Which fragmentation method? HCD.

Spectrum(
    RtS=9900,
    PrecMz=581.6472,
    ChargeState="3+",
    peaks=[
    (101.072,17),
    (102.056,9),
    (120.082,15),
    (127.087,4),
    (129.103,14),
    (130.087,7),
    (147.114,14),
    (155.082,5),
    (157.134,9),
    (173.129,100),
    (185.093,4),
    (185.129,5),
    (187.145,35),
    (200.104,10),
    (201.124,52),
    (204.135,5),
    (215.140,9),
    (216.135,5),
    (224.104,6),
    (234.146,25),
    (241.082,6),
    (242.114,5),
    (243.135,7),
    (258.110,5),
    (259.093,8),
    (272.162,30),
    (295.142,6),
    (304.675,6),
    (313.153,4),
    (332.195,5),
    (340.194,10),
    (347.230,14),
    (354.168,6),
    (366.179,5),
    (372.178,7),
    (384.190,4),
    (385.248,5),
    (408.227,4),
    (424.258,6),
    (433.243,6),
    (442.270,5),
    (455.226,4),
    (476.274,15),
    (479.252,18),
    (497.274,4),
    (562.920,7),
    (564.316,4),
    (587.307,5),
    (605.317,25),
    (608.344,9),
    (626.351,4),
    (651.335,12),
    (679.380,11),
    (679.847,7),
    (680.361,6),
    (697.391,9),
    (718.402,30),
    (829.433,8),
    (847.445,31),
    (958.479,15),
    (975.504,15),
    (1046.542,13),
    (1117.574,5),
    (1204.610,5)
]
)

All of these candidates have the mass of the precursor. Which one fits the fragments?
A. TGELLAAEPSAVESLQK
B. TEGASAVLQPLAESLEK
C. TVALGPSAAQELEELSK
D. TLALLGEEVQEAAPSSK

C, which is TVALGPSAAQELEELSK.

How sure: firm
Fragment ions:
ion	m/z
y1	147.11
y2	234.15
y3	347.23
y4	476.27
y5	605.32
y6	718.40
y7	847.45
y8	975.50
y9	1046.54
y10	1117.57
y11	1204.61
y12²⁺	651.34
y13²⁺	679.85
b2	201.12
b3	272.16
b4	385.25
b5	442.27
b7	626.35
b8	697.39
y1-H2O	129.10
y1-NH3	130.09
y2-H2O	216.14
y5-H2O	587.31
y7-H2O	829.43
y8-NH3	958.48
y8-H2O²⁺	479.25
b5-H2O	424.26
b7-H2O	608.34
b8-H2O	679.38
a2	173.13
int. GP-CO	127.09
int. GP	155.08
int. AL-CO	157.13
int. PS	185.09
int. AL	185.13
int. AQ	200.10
int. EL-CO	215.14
int. GPS-H2O	224.10
int. EE-H2O	241.08
int. GPS	242.11
int. EL	243.14
int. QE	258.11
int. EE	259.09
int. GPSA	313.15
int. ELE-H2O	354.17
int. ELE	372.18
int. PSAAQ	455.23
immonium Q	101.07
immonium E	102.06